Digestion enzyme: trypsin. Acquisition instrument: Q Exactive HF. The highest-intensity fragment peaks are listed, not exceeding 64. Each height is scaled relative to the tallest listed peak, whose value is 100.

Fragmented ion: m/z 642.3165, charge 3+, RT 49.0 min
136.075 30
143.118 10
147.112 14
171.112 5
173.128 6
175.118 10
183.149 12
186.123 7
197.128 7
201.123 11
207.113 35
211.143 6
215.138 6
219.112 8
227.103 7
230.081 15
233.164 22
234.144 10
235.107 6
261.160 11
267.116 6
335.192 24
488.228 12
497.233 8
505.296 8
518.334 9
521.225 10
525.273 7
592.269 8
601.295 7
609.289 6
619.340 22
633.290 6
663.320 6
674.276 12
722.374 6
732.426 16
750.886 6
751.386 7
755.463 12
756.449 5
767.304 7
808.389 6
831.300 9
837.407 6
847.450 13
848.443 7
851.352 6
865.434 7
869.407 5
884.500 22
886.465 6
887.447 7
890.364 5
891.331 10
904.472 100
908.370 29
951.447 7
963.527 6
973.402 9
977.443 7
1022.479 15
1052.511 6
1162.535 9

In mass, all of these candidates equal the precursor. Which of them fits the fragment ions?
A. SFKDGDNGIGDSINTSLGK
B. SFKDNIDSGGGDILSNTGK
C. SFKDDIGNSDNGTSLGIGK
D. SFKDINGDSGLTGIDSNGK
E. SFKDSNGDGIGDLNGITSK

Candidate E. Counting the matched b and y ions gives 5 for A, 7 for B, 3 for C, 3 for D and 11 for E.

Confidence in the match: near certain, 99%
Identified fragments: 143.118 internal GI-CO, 147.112 y(1), 171.112 internal GI, 197.128 internal IT-H2O, 207.113 a(2), 215.138 internal IT, 234.144 y(2), 235.107 b(2), 335.192 y(3), 505.296 y(5), 619.340 y(6), 732.426 y(7), 847.450 y(8), 851.352 b(8), 886.465 y(9)-H2O, 887.447 y(9)-NH3, 890.364 b(9)-H2O, 904.472 y(9), 908.370 b(9)